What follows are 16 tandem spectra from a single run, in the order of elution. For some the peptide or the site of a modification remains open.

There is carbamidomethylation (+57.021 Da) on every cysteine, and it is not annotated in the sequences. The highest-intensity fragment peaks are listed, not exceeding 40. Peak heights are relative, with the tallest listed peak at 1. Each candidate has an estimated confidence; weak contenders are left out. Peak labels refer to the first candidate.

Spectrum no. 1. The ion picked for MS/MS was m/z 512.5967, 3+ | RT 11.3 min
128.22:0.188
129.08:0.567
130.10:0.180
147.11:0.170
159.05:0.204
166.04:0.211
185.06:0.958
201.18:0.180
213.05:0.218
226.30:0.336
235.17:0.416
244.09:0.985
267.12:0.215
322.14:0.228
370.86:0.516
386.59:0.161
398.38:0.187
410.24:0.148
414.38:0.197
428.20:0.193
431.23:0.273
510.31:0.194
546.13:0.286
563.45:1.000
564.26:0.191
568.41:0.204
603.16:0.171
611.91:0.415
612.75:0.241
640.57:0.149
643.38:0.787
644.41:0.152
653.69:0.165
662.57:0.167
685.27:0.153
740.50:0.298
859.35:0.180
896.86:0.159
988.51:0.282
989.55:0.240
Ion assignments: 129.08 y1-H2O, 147.11 y1, 166.04 y3++, 185.06 a2, 213.05 b2, 226.30 y2-H2O, 244.09 y2, 410.24 y4-H2O, 428.20 y4, 563.45 y10++, 611.91 y11++, 662.57 y12++, 859.35 y8, 988.51 y9
Matches: {"IVTPHEQN(deam)TSPSPK": 0.75, "IVTPHEQ(deam)NTSPSPK": 0.25}
These differ only in where the modification sits.

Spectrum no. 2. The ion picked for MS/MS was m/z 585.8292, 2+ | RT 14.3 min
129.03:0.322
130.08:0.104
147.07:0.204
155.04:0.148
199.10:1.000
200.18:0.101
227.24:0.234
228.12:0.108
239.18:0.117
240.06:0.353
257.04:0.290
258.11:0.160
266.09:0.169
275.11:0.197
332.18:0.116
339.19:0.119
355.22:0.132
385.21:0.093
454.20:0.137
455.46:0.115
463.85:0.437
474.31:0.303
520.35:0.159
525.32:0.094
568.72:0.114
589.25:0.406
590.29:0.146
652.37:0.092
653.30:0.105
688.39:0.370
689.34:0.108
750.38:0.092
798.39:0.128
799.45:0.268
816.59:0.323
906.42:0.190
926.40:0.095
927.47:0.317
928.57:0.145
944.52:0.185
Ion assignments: 129.03 y1-H2O, 147.07 y1, 199.10 a2, 227.24 b2, 275.11 y2, 355.22 b3, 385.21 y3-H2O, 474.31 y4, 589.25 y5, 590.29 y5 iso1, 688.39 y6, 689.34 y6 iso1, 750.38 b7-H2O, 798.39 y7-H2O, 799.45 y7-NH3, 816.59 y7, 927.47 y8-NH3, 928.57 y8-NH3 iso1, 944.52 y8
Matches: {"LIQQVN(deam)AQQK": 0.95}
Modifications: deamidation on N6
Molecular formula: C50H87N15O17

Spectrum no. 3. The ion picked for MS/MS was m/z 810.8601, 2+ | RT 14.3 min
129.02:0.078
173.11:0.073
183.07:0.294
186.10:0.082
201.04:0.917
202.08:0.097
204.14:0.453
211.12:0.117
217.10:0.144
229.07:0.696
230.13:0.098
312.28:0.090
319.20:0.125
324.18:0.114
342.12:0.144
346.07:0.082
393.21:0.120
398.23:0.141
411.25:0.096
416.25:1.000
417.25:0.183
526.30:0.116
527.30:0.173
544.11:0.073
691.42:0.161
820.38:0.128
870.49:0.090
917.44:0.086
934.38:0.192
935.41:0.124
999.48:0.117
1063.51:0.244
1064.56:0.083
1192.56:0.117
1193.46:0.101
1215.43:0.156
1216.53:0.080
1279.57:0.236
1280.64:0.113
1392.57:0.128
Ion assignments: 129.02 y1-H2O, 186.10 y2-H2O, 201.04 a2, 204.14 y2, 211.12 b2-H2O, 229.07 b2, 319.20 y3, 324.18 b3-H2O, 342.12 b3, 398.23 y4-H2O, 411.25 b4-H2O, 416.25 y4, 417.25 y4 iso1, 526.30 y5-H2O, 527.30 y5-NH3, 544.11 y5, 691.42 y6, 820.38 y7, 917.44 y8-NH3, 934.38 y8, 935.41 y8 iso1, 1063.51 y9, 1064.56 y9 iso1, 1192.56 y10, 1193.46 y10 iso1, 1279.57 y11, 1280.64 y11 iso1, 1392.57 y12
Matches: {"EVLSEENEM(ox)QPN(deam)GK": 0.99}
Modifications: oxidation on M9 and deamidation on N12
Molecular formula: C65H105N17O29S

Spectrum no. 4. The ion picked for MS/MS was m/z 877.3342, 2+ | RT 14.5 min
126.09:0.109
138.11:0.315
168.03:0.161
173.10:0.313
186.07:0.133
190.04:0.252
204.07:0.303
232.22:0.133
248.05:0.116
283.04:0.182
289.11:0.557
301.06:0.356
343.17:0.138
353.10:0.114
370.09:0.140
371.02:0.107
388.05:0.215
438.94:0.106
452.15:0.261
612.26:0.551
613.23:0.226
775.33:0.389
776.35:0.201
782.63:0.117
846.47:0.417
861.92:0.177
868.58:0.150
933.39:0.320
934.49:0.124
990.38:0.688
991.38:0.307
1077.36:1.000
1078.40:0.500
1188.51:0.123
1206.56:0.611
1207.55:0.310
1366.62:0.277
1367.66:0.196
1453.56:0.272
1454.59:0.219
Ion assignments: 173.10 b2, 232.22 y2, 283.04 b3-H2O, 289.11 y3, 301.06 b3, 370.09 b4-H2O, 388.05 b4, 452.15 y4, 612.26 y5, 613.23 y5 iso1, 775.33 y6, 776.35 y6 iso1, 846.47 y7, 868.58 precursor-H2O++, 933.39 y8, 934.49 y8 iso1, 990.38 y9, 991.38 y9 iso1, 1077.36 y10, 1078.40 y10 iso1, 1188.51 y11-H2O, 1206.56 y11, 1207.55 y11 iso1, 1366.62 y12, 1367.66 y12 iso1, 1453.56 y13, 1454.59 y13 iso1
Matches: {"N(deam)GQSCESGSAYCYGGR": 0.98}
Modifications: deamidation on N1
Molecular formula: C68H100N22O29S2

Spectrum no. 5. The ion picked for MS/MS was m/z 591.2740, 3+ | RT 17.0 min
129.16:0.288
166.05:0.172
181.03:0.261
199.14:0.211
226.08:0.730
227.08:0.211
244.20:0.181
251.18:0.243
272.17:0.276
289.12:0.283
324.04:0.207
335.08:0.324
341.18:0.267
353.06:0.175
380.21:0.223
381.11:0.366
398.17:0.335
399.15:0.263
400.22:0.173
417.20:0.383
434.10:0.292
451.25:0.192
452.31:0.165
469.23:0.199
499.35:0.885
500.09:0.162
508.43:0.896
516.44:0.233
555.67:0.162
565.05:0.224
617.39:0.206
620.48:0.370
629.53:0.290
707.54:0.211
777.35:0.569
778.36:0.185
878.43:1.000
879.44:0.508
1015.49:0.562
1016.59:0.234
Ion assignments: 226.08 b2-H2O, 244.20 b2, 272.17 y3-NH3, 289.12 y3, 341.18 b3-H2O, 398.17 b4-H2O, 417.20 y4, 499.35 y9-H2O++ or y5-NH3, 508.43 y9++, 565.05 y10++, 617.39 y6, 629.53 y11++, 707.54 y13++, 777.35 y7, 778.36 y7 iso1, 878.43 y8, 879.44 y8 iso1, 1015.49 y9, 1016.59 y9 iso1
Matches: {"ENDGVEIHTCTVQGGR": 0.99}
Modifications: only the fixed ones
Molecular formula: C70H114N24O28S

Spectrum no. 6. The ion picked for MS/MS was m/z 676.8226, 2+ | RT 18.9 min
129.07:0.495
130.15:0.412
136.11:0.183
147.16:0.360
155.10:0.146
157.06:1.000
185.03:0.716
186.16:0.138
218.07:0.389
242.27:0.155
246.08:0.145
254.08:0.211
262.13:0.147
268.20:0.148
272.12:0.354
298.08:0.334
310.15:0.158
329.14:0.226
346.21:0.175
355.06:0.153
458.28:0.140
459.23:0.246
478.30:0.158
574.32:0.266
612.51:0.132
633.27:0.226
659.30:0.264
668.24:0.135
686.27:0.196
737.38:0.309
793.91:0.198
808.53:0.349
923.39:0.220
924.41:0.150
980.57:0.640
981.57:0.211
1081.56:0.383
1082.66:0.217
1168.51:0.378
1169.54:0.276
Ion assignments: 129.07 y1-H2O, 136.11 immonium Y, 147.16 y1, 157.06 a2, 185.03 b2, 218.07 y2, 254.08 b3-H2O, 272.12 b3, 329.14 y3-NH3, 346.21 y3, 355.06 b4-H2O, 459.23 y4, 574.32 y5, 633.27 y12++, 737.38 y6, 808.53 y7, 923.39 y8, 924.41 y8 iso1, 980.57 y9, 981.57 y9 iso1, 1081.56 y10, 1082.66 y10 iso1, 1168.51 y11, 1169.54 y11 iso1
Matches: {"SPSTGDAYN(deam)LQAK": 0.99}
Modifications: deamidation on N9
Molecular formula: C57H89N15O23

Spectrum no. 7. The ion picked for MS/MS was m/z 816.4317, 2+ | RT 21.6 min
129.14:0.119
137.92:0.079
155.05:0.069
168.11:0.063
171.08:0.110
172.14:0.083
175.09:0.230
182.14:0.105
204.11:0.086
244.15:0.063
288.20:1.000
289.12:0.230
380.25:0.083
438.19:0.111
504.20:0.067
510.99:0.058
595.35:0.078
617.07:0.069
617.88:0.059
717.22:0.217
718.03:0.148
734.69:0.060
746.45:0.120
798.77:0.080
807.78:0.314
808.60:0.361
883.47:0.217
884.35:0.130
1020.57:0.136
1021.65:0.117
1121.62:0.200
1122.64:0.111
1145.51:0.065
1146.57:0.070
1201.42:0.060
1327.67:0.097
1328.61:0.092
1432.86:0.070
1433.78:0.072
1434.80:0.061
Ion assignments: 175.09 y1, 182.14 b2-H2O, 288.20 y2, 380.25 b4-H2O, 504.20 y4, 510.99 y8++, 595.35 b6-NH3, 717.22 y12++, 746.45 y6, 807.78 precursor-H2O++, 883.47 y7, 884.35 y7 iso1, 1020.57 y8, 1121.62 y9, 1122.64 y9 iso1, 1327.67 b12-NH3, 1328.61 b12-NH3 iso1, 1432.86 y12, 1433.78 y12 iso1
Matches: {"QAPTITHHELTN(deam)IR": 0.99}
Modifications: deamidation on N12
Molecular formula: C70H114N22O23

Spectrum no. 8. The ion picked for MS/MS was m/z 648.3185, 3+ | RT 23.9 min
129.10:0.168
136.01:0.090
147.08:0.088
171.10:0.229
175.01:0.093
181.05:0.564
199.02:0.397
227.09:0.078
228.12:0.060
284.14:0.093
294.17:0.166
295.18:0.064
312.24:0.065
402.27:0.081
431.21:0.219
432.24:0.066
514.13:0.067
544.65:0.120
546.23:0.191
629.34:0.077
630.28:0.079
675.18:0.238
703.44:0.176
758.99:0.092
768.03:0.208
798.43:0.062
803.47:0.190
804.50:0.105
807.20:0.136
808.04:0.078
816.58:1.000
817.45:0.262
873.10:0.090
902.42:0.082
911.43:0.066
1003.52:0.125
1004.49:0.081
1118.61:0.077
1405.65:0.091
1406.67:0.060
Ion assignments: 171.10 a2, 175.01 y1, 181.05 b2-H2O or y3++, 199.02 b2, 284.14 a3, 294.17 b3-H2O, 312.24 b3, 402.27 y7++, 431.21 y4, 432.24 y4 iso1, 544.65 y15+++, 546.23 y5, 675.18 y6, 703.44 y13++, 758.99 y14-H2O++, 768.03 y14++, 803.47 y7, 804.50 y7 iso1, 816.58 y15++, 873.10 y16++, 902.42 y8, 1003.52 y9, 1004.49 y9 iso1, 1118.61 y10, 1405.65 y13, 1406.67 y13 iso1
Matches: {"PTLPEGTEDTVKEDAANR": 0.99}
Modifications: none
Molecular formula: C80H131N23O33

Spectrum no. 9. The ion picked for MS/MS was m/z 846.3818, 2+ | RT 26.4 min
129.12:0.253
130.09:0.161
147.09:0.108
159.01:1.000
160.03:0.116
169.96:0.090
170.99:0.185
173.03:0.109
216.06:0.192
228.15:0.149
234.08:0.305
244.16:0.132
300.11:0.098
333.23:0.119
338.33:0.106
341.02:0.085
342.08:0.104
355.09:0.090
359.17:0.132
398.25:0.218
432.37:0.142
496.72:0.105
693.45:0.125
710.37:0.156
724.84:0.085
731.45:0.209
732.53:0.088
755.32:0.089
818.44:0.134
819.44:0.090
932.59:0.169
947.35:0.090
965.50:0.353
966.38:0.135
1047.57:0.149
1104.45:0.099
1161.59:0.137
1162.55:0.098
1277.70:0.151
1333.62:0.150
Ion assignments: 129.12 y1-H2O, 147.09 y1, 159.01 immonium W, 173.03 b2, 234.08 y2, 333.23 y3, 359.17 b3, 398.25 b4-H2O, 432.37 y4, 731.45 y7, 732.53 y7 iso1, 818.44 y8, 819.44 y8 iso1, 932.59 y9, 1047.57 y10, 1104.45 y11, 1161.59 y12, 1162.55 y12 iso1, 1333.62 y14
Matches: {"ATWGDGGDNSPSN(deam)VVSK": 0.95}
Modifications: deamidation on N13
Molecular formula: C70H106N20O29

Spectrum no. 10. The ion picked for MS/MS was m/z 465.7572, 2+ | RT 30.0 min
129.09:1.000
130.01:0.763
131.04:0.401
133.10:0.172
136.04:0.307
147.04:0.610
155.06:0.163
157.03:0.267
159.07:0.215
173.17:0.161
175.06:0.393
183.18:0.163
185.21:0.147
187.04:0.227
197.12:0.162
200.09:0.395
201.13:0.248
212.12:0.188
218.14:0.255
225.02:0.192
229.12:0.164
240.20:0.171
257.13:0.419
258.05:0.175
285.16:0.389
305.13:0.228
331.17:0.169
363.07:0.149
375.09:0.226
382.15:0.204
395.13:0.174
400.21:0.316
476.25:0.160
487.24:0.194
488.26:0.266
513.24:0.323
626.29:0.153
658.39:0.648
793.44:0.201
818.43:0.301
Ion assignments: 129.09 y1-H2O, 147.04 y1, 200.09 y2-H2O, 218.14 y2, 257.13 a2, 285.16 b2, 305.13 y3, 382.15 b3-H2O, 400.21 b3, 513.24 b4, 626.29 b5, 793.44 y7
Matches: {"HFN(deam)LLSAK": 0.98}
Modifications: deamidation on N3
Molecular formula: C43H67N11O12

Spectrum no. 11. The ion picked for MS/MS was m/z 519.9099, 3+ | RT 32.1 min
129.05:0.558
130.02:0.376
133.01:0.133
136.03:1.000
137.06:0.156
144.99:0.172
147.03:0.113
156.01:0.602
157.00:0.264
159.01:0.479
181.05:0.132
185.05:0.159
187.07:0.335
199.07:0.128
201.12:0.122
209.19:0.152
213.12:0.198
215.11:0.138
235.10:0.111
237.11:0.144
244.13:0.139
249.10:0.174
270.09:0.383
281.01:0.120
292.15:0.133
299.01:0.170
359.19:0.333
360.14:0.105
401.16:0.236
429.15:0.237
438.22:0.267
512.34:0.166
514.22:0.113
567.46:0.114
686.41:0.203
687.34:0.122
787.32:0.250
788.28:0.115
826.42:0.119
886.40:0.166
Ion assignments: 136.03 immonium Y, 144.99 b2, 156.01 y1, 201.12 y4++, 213.12 y2, 244.13 b3, 270.09 y3, 401.16 y4, 512.34 y10++, 514.22 y5, 686.41 y7, 787.32 y8, 788.28 y8 iso1, 886.40 y9
Matches: {"SGVYQHVTGDLMGGH": 0.99}
Modifications: none
Molecular formula: C66H100N20O22S

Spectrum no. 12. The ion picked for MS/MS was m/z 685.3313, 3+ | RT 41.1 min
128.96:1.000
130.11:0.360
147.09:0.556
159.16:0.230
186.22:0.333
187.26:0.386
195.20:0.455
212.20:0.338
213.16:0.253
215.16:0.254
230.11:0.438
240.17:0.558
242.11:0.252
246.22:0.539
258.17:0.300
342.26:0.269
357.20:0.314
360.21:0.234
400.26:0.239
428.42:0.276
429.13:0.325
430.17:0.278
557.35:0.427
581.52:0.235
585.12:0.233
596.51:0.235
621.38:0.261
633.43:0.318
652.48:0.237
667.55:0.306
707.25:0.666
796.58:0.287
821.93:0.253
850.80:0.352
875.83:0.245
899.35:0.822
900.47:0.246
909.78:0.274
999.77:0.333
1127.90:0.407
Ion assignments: 147.09 y1, 230.11 a2, 240.17 b2-H2O, 246.22 y2, 258.17 b2, 581.52 y5, 652.48 y6, 821.93 y15++, 850.80 y16++, 899.35 y17++, 999.77 y9
Matches: {"QEPGSDAEIKEFAAGYN(deam)VK": 0.80}

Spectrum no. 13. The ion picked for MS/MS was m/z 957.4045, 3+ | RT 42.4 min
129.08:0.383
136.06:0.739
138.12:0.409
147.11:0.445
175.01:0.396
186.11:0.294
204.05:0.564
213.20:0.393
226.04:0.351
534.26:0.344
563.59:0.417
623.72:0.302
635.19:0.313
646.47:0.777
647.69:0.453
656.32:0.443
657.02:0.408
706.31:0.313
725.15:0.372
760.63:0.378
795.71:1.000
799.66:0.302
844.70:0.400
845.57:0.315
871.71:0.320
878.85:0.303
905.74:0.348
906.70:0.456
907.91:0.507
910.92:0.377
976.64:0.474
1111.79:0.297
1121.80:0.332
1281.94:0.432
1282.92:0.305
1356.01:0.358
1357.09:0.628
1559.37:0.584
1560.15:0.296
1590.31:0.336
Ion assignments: 136.06 immonium Y, 646.47 y5, 760.63 y6, 795.71 y15++, 906.70 b8, 976.64 y8, 1281.94 b11, 1282.92 b11 iso1
Matches: {"HAPN(deam)LWGEPDYPGAEN(deam)GSSENPEMNR": 0.70}

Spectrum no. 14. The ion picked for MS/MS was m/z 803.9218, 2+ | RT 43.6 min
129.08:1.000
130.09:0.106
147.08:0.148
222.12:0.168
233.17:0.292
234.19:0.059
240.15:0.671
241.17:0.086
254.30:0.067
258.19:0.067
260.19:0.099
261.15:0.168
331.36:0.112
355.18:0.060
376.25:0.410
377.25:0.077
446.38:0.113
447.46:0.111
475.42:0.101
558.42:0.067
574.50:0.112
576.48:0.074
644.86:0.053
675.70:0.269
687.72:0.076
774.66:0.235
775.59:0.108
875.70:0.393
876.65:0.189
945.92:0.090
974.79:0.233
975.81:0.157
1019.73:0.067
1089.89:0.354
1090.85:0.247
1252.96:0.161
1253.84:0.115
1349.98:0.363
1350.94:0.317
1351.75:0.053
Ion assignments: 147.08 y1, 240.15 b2-H2O, 258.19 b2, 260.19 y2, 331.36 y3, 355.18 b3, 446.38 y4, 574.50 y5, 675.70 y12++, 687.72 y6, 774.66 y7, 775.59 y7 iso1, 875.70 y8, 876.65 y8 iso1, 974.79 y9, 975.81 y9 iso1, 1089.89 y10, 1090.85 y10 iso1, 1252.96 y11, 1253.84 y11 iso1, 1349.98 y12, 1350.94 y12 iso1
Matches: {"EKPYDVTSLQN(deam)ALK": 0.90, "EKPYDVTSLQ(deam)NALK": 0.05}
These differ only in where the modification sits.
Modifications: deamidation on N11
Molecular formula: C71H115N17O25

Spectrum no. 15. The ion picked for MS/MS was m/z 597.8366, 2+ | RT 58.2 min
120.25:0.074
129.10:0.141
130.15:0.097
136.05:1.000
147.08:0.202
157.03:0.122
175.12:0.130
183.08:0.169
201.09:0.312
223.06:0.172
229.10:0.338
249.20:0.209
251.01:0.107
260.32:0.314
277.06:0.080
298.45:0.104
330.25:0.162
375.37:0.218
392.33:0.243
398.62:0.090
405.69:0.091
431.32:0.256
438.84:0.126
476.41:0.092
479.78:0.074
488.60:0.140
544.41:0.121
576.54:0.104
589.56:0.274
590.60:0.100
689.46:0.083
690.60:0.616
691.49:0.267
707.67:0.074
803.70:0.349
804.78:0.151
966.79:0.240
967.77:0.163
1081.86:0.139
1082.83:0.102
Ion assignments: 136.05 immonium Y, 147.08 y1, 201.09 a2, 229.10 b2, 260.32 y2, 375.37 y3, 392.33 b3, 488.60 y4, 589.56 y5, 590.60 y5 iso1, 689.46 b6-H2O, 690.60 y6, 691.49 y6 iso1, 707.67 b6, 803.70 y7, 804.78 y7 iso1, 966.79 y8, 967.77 y8 iso1, 1081.86 y9, 1082.83 y9 iso1
Matches: {"LDYLTTLN(deam)IK": 0.98}
Modifications: deamidation on N8
Molecular formula: C55H91N11O18

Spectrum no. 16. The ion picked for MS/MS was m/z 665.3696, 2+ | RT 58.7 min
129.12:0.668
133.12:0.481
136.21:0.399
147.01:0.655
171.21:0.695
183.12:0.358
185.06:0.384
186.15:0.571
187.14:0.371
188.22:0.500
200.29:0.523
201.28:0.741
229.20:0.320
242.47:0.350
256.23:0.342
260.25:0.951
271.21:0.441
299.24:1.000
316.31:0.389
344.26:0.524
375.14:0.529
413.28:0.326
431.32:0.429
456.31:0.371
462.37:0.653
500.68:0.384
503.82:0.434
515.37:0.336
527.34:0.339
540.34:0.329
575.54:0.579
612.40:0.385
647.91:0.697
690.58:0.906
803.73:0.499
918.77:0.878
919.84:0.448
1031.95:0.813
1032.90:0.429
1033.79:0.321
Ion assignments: 129.12 y1-H2O, 147.01 y1, 171.21 b2, 260.25 y2, 271.21 a3, 299.24 b3, 375.14 y3, 462.37 y4, 527.34 b5, 575.54 y5, 690.58 y6, 803.73 y7, 918.77 y8, 919.84 y8 iso1, 1031.95 y9, 1032.90 y9 iso1
Matches: {"LGQLN(deam)IDISN(deam)IK": 0.98}
Modifications: deamidation on N5 and deamidation on N10
Molecular formula: C58H100N14O21

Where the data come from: The sample analysed here came from Sus scrofa domesticus. Recorded for this sample: strain: Yorkshire; material: seminal plasma extracellular vesicles; extract: ultracentrifugation-isolated vesicles, urea lysis, FASP trypsin digest. Proteolytic enzyme: trypsin. The spectra come from Orbitrap Fusion, and fragmentation was by HCD. MS2 resolution: low (0.5 m/z tolerance).